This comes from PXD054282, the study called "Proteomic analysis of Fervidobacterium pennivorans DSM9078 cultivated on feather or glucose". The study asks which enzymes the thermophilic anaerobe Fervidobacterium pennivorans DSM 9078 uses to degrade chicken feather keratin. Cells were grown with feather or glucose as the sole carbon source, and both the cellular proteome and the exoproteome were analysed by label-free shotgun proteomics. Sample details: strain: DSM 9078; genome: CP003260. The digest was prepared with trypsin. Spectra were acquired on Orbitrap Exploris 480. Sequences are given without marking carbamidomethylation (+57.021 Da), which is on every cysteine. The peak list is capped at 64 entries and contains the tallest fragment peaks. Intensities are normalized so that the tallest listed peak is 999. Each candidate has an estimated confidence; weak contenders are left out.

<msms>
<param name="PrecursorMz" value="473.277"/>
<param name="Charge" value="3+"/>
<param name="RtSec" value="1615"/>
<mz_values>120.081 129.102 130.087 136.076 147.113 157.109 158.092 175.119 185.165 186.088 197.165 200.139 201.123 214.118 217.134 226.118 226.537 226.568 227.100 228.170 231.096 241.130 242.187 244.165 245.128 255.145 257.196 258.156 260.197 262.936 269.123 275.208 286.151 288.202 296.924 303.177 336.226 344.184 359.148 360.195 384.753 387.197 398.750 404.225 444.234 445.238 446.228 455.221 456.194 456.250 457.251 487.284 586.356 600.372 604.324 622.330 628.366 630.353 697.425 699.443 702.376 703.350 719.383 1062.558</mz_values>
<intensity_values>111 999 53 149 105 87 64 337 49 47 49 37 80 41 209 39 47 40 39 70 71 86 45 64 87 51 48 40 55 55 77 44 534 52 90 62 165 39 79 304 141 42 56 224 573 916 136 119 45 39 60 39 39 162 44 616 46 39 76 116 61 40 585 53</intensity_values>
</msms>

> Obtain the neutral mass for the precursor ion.
Mass (neutral) 1416.809 Da, computed as (m/z − 1.00728) × 3.

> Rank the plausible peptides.
VKKTELPFATQR
Est. probability: 0.98

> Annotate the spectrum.
- y5, 622.33
- y6, 719.38
- y2-NH3, 286.15
- y1, 175.12
- y6++, 360.20
- y3, 404.23
- b6, 699.44
- imm. F, 120.08
- y1-H2O, 157.11
- b2, 228.17
- y1-NH3, 158.09
- y2, 303.18
- y4-H2O, 457.25
- b7++, 398.75
- y9, 1062.56
- y5-H2O, 604.32
- y3-NH3, 387.20
- int(KKTE), 487.28
- int(TEL), 344.18
- b5, 586.36

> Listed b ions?
b2, b5, b6 and b7.

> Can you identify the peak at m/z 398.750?
The peak at m/z 398.750 is b7++: the first 7 residues (VKKTELP), charge 2+.

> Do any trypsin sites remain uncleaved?
n = 2; after K2 and K3.